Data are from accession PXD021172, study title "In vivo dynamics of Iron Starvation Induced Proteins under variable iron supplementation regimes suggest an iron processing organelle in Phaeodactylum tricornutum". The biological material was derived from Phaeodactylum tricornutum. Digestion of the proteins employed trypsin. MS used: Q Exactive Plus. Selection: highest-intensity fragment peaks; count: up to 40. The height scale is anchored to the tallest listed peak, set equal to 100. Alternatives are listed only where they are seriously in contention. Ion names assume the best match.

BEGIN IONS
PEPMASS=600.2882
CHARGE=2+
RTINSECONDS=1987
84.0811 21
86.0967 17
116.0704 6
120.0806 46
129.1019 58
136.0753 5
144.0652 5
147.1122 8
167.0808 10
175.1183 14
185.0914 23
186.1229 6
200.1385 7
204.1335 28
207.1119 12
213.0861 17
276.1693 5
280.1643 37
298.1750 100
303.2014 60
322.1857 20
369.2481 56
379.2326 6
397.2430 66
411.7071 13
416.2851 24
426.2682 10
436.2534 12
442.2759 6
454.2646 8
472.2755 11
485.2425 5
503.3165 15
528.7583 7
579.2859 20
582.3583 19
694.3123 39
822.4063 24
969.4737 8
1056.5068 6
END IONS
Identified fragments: immonium K-NH3 (84.0811), a1 (116.0704), immonium F (120.0806), b1 (144.0652), y1 (175.1183), b2-H2O (213.0861), y2 (322.1857), y6++ (411.7071), y7++ (485.2425), y8++ (528.7583), y4 (579.2859), y5 (694.3123), y6 (822.4063), y7 (969.4737), y8 (1056.5068)
Assignment: (ac)-TSFKDQEFR
Est. probability: 0.99
Mods: acetylation on the N-terminus | Chemical formula: C53H78N14O18 | Calculated mass: 1198.5619 Da | Precursor mass error: -0.0 ppm | Cleavages seen: 7 of 8 | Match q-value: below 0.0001